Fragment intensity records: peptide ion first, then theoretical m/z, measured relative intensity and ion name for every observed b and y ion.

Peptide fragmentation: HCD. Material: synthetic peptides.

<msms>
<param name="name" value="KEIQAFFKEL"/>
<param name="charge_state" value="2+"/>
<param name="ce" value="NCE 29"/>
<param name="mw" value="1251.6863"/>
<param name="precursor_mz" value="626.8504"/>
<masses>132.102 258.145 261.145 371.229 389.239 496.782 499.287 536.308 561.303 683.376 717.393 754.413 864.461 882.472 992.556</masses>
<heights>0.158 0.035 0.140 0.316 0.351 0.035 0.088 0.316 1.000 0.211 0.228 0.246 0.456 0.175 0.404</heights>
<label>"y1" "b2" "y2" "b3" "y3" "b8^2+" "b4" "y4" "b9^2+" "y5" "b6" "y6" "b7" "y7" "b8"</label>
</msms>

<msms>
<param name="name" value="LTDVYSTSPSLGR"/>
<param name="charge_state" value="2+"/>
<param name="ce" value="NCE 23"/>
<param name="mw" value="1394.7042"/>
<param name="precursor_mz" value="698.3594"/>
<masses>215.139 232.140 330.166 345.224 429.234 432.257 484.246 529.309 533.780 591.293 592.298 616.341 641.817 679.330 717.389 780.377 804.421 867.409 967.484 1066.553 1181.580 1282.627</masses>
<heights>0.160 0.070 0.360 0.010 0.420 0.020 0.030 0.400 0.010 0.040 0.250 0.330 0.040 0.080 0.340 0.040 0.850 0.050 1.000 0.100 0.210 0.020</heights>
<label>"b2" "y2" "b3" "y3" "b4" "y4" "y9^2+" "y5" "y10^2+" "y11^2+" "b5" "y6" "y12^2+" "b6" "y7" "b7" "y8" "b8" "y9" "y10" "y11" "y12"</label>
</msms>

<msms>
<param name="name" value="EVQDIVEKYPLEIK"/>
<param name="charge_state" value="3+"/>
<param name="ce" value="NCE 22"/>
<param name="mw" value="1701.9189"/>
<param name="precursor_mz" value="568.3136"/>
<masses>147.113 229.118 260.197 300.192 357.177 381.723 445.771 502.324 510.292 559.826 599.376 616.368 673.882 737.911 762.440 787.445 890.535 1019.577</masses>
<heights>0.020 0.080 0.070 0.170 0.010 0.020 0.090 0.040 0.120 0.610 0.570 0.210 1.000 0.980 0.080 0.030 0.020 0.010</heights>
<label>"y1" "b2" "y2" "y5^2+" "b3" "y6^2+" "y7^2+" "y4" "y8^2+" "y9^2+" "y5" "y10^2+" "y11^2+" "y12^2+" "y6" "y13^2+" "y7" "y8"</label>
</msms>

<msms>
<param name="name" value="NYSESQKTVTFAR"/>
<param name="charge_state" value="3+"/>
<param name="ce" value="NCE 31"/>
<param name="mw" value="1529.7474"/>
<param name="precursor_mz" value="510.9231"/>
<masses>175.119 246.156 247.640 278.114 365.146 393.224 411.745 475.775 494.272 519.291 583.812 593.341 627.328 643.307 694.388 708.859 822.483 950.542 1037.574</masses>
<heights>0.120 0.060 0.030 0.120 0.020 0.120 0.060 0.030 0.560 0.270 0.180 0.250 1.000 0.020 0.440 0.170 0.150 0.030 0.040</heights>
<label>"y1" "y2" "y4^2+" "b2" "b3" "y3" "y7^2+" "y8^2+" "y4" "y9^2+" "y10^2+" "y5" "y11^2+" "b11^2+" "y6" "y12^2+" "y7" "y8" "y9"</label>
</msms>

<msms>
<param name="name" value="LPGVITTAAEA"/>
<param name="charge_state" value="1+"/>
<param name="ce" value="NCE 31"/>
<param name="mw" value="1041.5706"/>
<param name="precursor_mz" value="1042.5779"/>
<masses>211.144 268.166 367.234 480.318 563.267 581.366 682.413 753.451 824.488 929.494 953.530</masses>
<heights>0.050 0.130 1.000 0.330 0.030 0.110 0.060 0.130 0.110 0.060 0.110</heights>
<label>"b2" "b3" "b4" "b5" "y6" "b6" "b7" "b8" "b9" "y10" "b10"</label>
</msms>

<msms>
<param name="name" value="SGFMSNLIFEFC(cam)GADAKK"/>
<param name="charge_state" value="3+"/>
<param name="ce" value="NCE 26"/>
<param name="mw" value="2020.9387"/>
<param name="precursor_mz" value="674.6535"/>
<masses>145.061 147.113 292.129 346.245 423.170 448.718 461.272 513.240 586.774 589.330 643.316 699.858 737.329 749.361 756.879 800.395 850.413 865.916 896.429 939.450 967.961 1025.472 1172.541 1285.625</masses>
<heights>0.090 0.040 0.450 0.040 0.040 0.030 0.010 0.010 0.110 0.060 0.120 0.090 0.030 0.070 0.170 0.960 0.020 1.000 0.100 0.240 0.090 0.080 0.200 0.050</heights>
<label>"b2" "y1" "b3" "y3" "b4" "y8^2+" "y4" "y9^2+" "y10^2+" "y6" "y11^2+" "y12^2+" "b7" "y7" "y13^2+" "y14^2+" "b8" "y15^2+" "y8" "y16^2+" "y17^2+" "y9" "y10" "y11"</label>
</msms>

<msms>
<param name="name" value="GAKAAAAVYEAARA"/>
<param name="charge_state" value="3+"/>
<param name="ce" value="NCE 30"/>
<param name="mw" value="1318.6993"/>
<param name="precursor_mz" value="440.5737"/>
<masses>129.066 194.619 246.156 257.161 317.193 328.198 340.672 388.230 399.235 402.224 517.273 541.309 640.378 680.336 779.405 803.441 850.442 921.479 932.484 992.516</masses>
<heights>0.020 0.020 0.080 0.060 0.320 0.140 0.080 0.960 0.180 0.020 1.000 0.520 0.600 0.620 0.100 0.100 0.180 0.200 0.020 0.020</heights>
<label>"b2" "y4^2+" "y2" "b3" "y3" "b4" "y6^2+" "y4" "b5" "b9^2+" "y5" "b7" "b8" "y6" "y7" "b9" "y8" "y9" "b10" "y10"</label>
</msms>

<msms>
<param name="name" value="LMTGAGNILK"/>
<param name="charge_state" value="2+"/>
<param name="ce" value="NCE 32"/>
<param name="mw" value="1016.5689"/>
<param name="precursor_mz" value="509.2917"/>
<masses>147.113 245.132 260.197 346.180 373.281 387.229 487.324 544.345 615.382 672.404 758.387 773.452 904.492</masses>
<heights>0.090 0.220 0.050 0.030 0.030 0.030 0.010 0.100 0.100 0.320 0.010 1.000 0.140</heights>
<label>"y1" "b2" "y2" "b3" "y3" "y8^2+" "y4" "y5" "y6" "y7" "b8" "y8" "y9"</label>
</msms>

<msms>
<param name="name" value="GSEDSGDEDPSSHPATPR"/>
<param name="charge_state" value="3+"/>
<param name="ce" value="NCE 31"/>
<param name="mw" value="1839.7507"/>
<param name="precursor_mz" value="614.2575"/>
<masses>145.061 175.119 271.158 272.172 274.103 339.688 373.219 383.204 389.130 426.720 444.257 475.246 476.162 532.760 541.309 597.281 654.794 678.368 683.305 726.821 765.400 784.335 848.856 852.432 949.485 1064.512</masses>
<heights>0.120 0.020 0.020 0.110 0.030 0.040 0.050 0.030 0.100 0.040 0.030 1.000 0.050 0.200 0.670 0.180 0.160 0.100 0.450 0.400 0.060 0.330 0.050 0.050 0.280 0.040</heights>
<label>"b2" "y1" "y5^2+" "y2" "b3" "y6^2+" "y3" "y7^2+" "b4" "y8^2+" "y4" "y9^2+" "b5" "y10^2+" "y5" "y11^2+" "y12^2+" "y6" "y13^2+" "y14^2+" "y7" "y15^2+" "y16^2+" "y8" "y9" "y10"</label>
</msms>

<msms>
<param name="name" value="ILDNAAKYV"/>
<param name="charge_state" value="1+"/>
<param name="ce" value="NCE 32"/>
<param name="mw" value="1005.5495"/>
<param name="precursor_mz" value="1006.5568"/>
<masses>227.175 281.150 342.202 409.245 456.245 480.282 527.282 551.319 598.320 665.362 726.414 780.389 889.478 893.473</masses>
<heights>0.280 0.240 0.210 0.700 0.240 0.310 0.890 0.110 0.470 0.140 0.270 0.100 1.000 0.040</heights>
<label>"b2" "y2" "b3" "y3" "b4" "y4" "b5" "y5" "b6" "y6" "b7" "y7" "b8" "y8"</label>
</msms>

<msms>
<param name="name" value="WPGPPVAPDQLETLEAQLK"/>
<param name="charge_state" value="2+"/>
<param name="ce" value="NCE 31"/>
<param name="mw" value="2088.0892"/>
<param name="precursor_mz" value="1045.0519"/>
<masses>147.113 260.197 284.139 388.255 438.214 459.293 588.335 634.335 692.870 701.419 705.372 728.388 802.467 874.975 903.486 917.452 931.509 952.012 1044.594 1158.594 1172.652 1287.637 1384.732 1388.684 1455.769 1501.769 1554.837 1630.811 1651.890 1701.848 1748.943 1805.964</masses>
<heights>0.156 0.312 0.125 0.188 0.062 0.406 0.250 0.250 0.031 0.094 0.344 0.094 0.156 0.938 0.125 0.125 0.156 0.375 0.094 0.094 0.125 0.219 1.000 0.094 0.406 0.031 0.062 0.062 0.250 0.031 0.125 0.094</heights>
<label>"y1" "y2" "b2" "y3" "b4" "y4" "y5" "b6" "y12^2+" "y6" "b7" "y13^2+" "y7" "y16^2+" "y17^2+" "b9" "y8" "y18^2+" "y9" "b11" "y10" "b12" "y12" "b13" "y13" "b14" "y14" "b15" "y15" "b16" "y16" "y17"</label>
</msms>

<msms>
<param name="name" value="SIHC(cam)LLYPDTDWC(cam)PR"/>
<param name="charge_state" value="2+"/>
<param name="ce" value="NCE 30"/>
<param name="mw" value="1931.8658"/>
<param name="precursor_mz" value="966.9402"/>
<masses>272.172 338.182 432.202 498.213 611.297 618.282 724.381 834.356 866.882 887.444 949.383 1046.436 1209.499 1322.583 1435.667 1595.698</masses>
<heights>0.100 0.330 0.030 0.270 0.410 0.330 0.420 0.230 0.310 0.260 0.090 1.000 0.650 0.320 0.190 0.130</heights>
<label>"y2" "b3" "y3" "b4" "b5" "y4" "b6" "y6" "y13^2+" "b7" "y7" "y8" "y9" "y10" "y11" "y12"</label>
</msms>

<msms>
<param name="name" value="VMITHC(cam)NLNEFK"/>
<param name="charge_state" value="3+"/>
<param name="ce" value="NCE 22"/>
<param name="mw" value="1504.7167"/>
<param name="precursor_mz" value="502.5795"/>
<masses>231.116 294.181 531.245 537.267 581.769 638.311 703.831 924.424</masses>
<heights>0.120 0.030 0.090 0.020 0.150 1.000 0.510 0.020</heights>
<label>"b2" "y2" "y8^2+" "y4" "y9^2+" "y10^2+" "y11^2+" "y7"</label>
</msms>

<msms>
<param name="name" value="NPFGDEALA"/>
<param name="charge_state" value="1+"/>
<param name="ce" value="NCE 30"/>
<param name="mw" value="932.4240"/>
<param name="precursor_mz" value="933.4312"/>
<masses>212.103 274.176 359.171 416.193 531.220 660.262 731.299 819.388 844.384</masses>
<heights>0.470 0.140 1.000 0.180 0.370 0.650 0.830 0.350 0.260</heights>
<label>"b2" "y3" "b3" "b4" "b5" "b6" "b7" "y8" "b8"</label>
</msms>